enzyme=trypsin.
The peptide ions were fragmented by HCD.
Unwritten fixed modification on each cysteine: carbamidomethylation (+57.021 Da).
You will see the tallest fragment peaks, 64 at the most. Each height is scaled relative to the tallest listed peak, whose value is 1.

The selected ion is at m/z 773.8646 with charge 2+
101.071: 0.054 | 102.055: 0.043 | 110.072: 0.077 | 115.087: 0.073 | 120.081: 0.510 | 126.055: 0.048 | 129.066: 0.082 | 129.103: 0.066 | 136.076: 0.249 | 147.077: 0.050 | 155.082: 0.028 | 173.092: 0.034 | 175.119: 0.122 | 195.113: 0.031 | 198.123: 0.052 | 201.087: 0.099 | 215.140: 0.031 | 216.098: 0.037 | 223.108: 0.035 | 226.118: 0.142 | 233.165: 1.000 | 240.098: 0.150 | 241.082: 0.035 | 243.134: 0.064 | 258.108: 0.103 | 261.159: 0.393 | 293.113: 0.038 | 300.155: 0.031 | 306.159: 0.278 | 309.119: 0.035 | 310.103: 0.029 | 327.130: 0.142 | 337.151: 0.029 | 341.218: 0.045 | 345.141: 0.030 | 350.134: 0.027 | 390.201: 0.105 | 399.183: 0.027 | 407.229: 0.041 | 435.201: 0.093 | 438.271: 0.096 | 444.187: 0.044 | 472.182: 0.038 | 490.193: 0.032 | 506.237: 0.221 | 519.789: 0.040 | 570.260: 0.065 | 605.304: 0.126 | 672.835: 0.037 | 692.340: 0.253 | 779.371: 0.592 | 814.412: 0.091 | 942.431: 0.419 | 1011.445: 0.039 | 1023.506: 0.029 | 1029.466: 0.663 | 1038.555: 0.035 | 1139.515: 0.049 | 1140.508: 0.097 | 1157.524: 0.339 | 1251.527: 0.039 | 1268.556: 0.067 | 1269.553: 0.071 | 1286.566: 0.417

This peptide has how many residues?
Residues: 13.

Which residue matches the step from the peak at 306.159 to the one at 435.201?
Here the gap is 129.042, a match for glutamate (E) with its residue mass of 129.043.

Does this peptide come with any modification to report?
The answer is no.

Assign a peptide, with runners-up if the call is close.
FIEQSYSSVAEMR
Probability: 99%

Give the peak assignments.
101.071 -> immonium Q, 102.055 -> immonium E, 120.081 -> immonium F, 136.076 -> immonium Y, 173.092 -> int(AE-CO), 175.119 -> y1, 201.087 -> int(AE), 215.140 -> int(IE-CO), 216.098 -> int(QS), 233.165 -> a2, 240.098 -> int(EQ-H2O), 243.134 -> int(IE), 258.108 -> int(EQ), 261.159 -> b2, 300.155 -> int(VAE), 306.159 -> y2, 327.130 -> int(EQS-H2O), 345.141 -> int(EQS), 390.201 -> b3, 435.201 -> y3, 506.237 -> y4, 570.260 -> y10-H2O^2, 692.340 -> y6, 779.371 -> y7, 1029.466 -> y9, 1139.515 -> y10-H2O, 1140.508 -> y10-NH3, 1157.524 -> y10, 1268.556 -> y11-H2O, 1269.553 -> y11-H2O 13C, 1286.566 -> y11

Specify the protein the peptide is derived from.
Sodium/potassium-transporting ATPase subunit alpha-4 (ATP1A4, Q13733), residues 467 to 479.

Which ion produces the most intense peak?
The ion observed at m/z 233.165 is a2. It represents the first 2 residues (FI), charge 1+, minus CO.

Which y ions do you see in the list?
y1, y2, y3, y4, y6, y7, y9, y10 and y11.

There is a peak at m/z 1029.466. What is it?
m/z 1029.466 = y9; the last 9 residues (SYSSVAEMR), charge 1+.